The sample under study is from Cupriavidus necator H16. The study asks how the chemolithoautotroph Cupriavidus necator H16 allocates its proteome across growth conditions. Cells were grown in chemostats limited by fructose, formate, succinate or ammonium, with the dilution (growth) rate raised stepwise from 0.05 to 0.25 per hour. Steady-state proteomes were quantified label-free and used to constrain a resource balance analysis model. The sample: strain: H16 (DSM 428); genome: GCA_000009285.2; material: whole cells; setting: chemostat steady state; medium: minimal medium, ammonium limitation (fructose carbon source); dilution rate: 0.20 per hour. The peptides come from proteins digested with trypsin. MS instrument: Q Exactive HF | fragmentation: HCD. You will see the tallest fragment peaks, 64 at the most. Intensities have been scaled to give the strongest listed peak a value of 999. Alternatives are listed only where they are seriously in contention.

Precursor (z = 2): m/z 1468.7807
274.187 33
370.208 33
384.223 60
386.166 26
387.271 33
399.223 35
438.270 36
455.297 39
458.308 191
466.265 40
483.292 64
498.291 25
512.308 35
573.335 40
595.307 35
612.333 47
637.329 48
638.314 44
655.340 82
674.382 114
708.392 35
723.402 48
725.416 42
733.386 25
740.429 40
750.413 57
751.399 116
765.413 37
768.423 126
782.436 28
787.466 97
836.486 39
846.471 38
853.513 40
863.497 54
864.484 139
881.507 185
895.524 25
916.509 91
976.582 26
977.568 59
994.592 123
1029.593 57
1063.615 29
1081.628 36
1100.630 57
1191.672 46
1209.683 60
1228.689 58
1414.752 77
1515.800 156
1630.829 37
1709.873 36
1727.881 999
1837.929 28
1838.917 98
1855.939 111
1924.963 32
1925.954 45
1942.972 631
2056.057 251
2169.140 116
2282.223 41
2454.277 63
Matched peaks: {"y2": 274.19, "internal GVNV": 370.21, "b4": 384.22, "internal NVGD": 386.17, "y3": 387.27, "internal GDLL": 399.22, "a5": 455.30, "y4": 458.31, "b5-NH3": 466.27, "b5": 483.29, "y5": 573.34, "b7-H2O": 637.33, "b7-NH3": 638.31, "b7": 655.34, "y6": 674.38, "a8": 740.43, "b8-H2O": 750.41, "b8-NH3": 751.40, "b8": 768.42, "y7": 787.47, "a9": 853.51, "b9-H2O": 863.50, "b9-NH3": 864.48, "b9": 881.51, "y8": 916.51, "b10-H2O": 976.58, "b10-NH3": 977.57, "b10": 994.59, "y9": 1029.59, "b11-H2O": 1063.62, "b11": 1081.63, "y10": 1100.63, "b12-H2O": 1191.67, "b12": 1209.68, "y11": 1228.69, "y13": 1414.75, "y14": 1515.80, "y15": 1630.83, "y16-H2O": 1709.87, "y16": 1727.88, "y17-H2O": 1837.93, "y17-NH3": 1838.92, "y17": 1855.94, "y18-H2O": 1924.96, "y18-NH3": 1925.95, "y18": 1942.97, "y19": 2056.06, "y20": 2169.14, "y21": 2282.22, "y23": 2454.28}
Likeliest peptide: LGVNVGDLLISQPDTGEQALEITDALVR - firm, 99%
PTMs: none
Monoisotopic mass: 2935.5502 Da
Precursor mass error: -1.2 ppm
Explained intensity: 91%
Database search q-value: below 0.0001
Protein: Protein RecA (recA, Q0KE78)
Residues: 116-143